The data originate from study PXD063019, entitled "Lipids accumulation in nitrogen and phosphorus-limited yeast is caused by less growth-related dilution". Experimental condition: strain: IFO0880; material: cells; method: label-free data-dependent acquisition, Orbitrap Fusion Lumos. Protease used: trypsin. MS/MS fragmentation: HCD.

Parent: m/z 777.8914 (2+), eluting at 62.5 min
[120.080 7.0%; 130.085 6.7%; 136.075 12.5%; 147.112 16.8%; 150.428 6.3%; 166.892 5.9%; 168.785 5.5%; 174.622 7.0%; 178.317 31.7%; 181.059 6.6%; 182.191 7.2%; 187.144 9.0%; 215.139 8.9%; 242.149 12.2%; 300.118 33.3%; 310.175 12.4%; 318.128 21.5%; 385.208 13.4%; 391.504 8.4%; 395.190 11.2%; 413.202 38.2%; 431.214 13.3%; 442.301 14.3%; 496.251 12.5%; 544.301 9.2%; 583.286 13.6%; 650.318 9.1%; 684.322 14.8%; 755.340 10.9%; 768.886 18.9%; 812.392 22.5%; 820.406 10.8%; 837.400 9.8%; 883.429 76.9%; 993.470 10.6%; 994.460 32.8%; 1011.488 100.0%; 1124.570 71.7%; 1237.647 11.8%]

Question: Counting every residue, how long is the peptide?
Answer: The peptide is 13 residues long.

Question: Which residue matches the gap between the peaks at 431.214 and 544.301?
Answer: Observed 113.087, residue mass 113.084, matched to leucine or isoleucine (L/I).

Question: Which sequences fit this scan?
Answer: ESTLLQAQTSWYK
Estimated confidence: almost certain, 99%

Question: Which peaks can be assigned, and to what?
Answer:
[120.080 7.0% [?]; 130.085 6.7% [y1-NH3]; 136.075 12.5% [imm. Y]; 147.112 16.8% [y1]; 150.428 6.3% [?]; 166.892 5.9% [?]; 168.785 5.5% [?]; 174.622 7.0% [?]; 178.317 31.7% [?]; 181.059 6.6% [?]; 182.191 7.2% [?]; 187.144 9.0% [internal TL-CO]; 215.139 8.9% [internal TL]; 242.149 12.2% [internal LQ]; 300.118 33.3% [b3-H2O]; 310.175 12.4% [y2]; 318.128 21.5% [b3]; 385.208 13.4% [?]; 391.504 8.4% [?]; 395.190 11.2% [?]; 413.202 38.2% [b4-H2O]; 431.214 13.3% [b4]; 442.301 14.3% [?]; 496.251 12.5% [y3]; 544.301 9.2% [b5]; 583.286 13.6% [y4]; 650.318 9.1% [?]; 684.322 14.8% [?]; 755.340 10.9% [?]; 768.886 18.9% [parent-H2O++]; 812.392 22.5% [y6]; 820.406 10.8% [?]; 837.400 9.8% [?]; 883.429 76.9% [y7]; 993.470 10.6% [y8-H2O]; 994.460 32.8% [y8-NH3]; 1011.488 100.0% [y8]; 1124.570 71.7% [y9]; 1237.647 11.8% [y10]]

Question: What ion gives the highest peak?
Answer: m/z 1011.488 represents y8, namely the last 8 residues (QAQTSWYK), charge 1+.

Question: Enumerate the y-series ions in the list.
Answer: y1, y2, y3, y4, y6, y7, y8, y9 and y10.

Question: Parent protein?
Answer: WW domain-containing protein (Rt10032_c03g1233, A0A511KBB0, Rhodotorula toruloides), residues 621 to 633; it is shared, with other genes numbering 3.

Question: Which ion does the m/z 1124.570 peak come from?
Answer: The ion observed at m/z 1124.570 is y9. It represents the last 9 residues (LQAQTSWYK), charge 1+.